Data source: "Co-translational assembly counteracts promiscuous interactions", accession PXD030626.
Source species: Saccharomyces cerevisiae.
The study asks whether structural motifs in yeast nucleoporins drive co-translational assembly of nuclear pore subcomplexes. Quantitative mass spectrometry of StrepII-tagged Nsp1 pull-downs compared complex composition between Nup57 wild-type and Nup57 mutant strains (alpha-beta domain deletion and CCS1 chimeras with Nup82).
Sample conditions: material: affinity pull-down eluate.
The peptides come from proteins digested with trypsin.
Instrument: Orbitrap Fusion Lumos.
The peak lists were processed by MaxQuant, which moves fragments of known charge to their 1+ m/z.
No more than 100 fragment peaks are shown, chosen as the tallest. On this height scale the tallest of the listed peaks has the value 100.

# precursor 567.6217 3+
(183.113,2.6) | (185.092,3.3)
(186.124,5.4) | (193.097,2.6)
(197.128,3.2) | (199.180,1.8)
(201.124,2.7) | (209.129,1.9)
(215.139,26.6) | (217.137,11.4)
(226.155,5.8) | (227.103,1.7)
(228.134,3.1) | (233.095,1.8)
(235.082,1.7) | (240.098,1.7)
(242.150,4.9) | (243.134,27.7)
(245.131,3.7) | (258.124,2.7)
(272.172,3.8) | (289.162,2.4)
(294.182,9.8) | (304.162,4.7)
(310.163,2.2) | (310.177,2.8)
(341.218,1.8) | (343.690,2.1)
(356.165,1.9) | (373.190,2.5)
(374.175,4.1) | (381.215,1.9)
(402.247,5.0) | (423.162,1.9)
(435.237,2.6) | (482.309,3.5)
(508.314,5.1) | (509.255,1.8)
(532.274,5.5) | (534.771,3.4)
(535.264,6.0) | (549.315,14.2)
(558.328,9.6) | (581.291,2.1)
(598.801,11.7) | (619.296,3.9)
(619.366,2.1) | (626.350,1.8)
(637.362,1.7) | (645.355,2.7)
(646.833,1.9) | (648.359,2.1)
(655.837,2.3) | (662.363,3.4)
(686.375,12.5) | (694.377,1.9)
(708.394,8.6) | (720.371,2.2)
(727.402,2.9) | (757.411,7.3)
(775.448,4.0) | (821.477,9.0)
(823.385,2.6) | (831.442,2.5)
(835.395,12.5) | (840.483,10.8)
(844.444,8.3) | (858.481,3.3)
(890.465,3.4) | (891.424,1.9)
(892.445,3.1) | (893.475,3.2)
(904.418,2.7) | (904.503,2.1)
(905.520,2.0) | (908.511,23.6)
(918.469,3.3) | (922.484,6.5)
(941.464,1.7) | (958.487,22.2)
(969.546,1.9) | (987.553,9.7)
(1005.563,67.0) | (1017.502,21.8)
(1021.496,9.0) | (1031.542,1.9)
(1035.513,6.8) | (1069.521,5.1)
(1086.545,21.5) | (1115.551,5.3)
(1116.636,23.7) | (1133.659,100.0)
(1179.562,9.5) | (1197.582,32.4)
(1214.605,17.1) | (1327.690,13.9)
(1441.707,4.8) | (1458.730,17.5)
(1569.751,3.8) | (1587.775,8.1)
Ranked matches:
1. LEMLQQNSAHFLNR [almost certain]
Mods: none | Chemical formula: C73H117N23O22S | Matched intensity: 36% | Backbone bonds with an ion: 12 of 13 | Protein match: Midasin (MDN1, Q12019) | Species: Saccharomyces cerevisiae | Observed mass: 1699.843 Da | Order taken from the database: N13-R14
Ion assignments:
215.139: a_2
243.134: b_2
289.162: y_2
343.690: y_5²⁺
356.165: b_3-H2O
373.190: internal MLQ
374.175: b_3
402.247: y_3
534.771: y_9-H2O²⁺
535.264: y_9-NH3²⁺
549.315: y_4
598.801: y_10-H2O²⁺
655.837: y_11-NH3²⁺
686.375: y_5
757.411: y_6
844.444: y_7
941.464: y_8-NH3
958.487: y_8
1069.521: y_9-NH3
1086.545: y_9
1197.582: y_10-NH3
1214.605: y_10
1327.690: y_11
1441.707: y_12-NH3
1458.730: y_12
1569.751: y_13-H2O
1587.775: y_13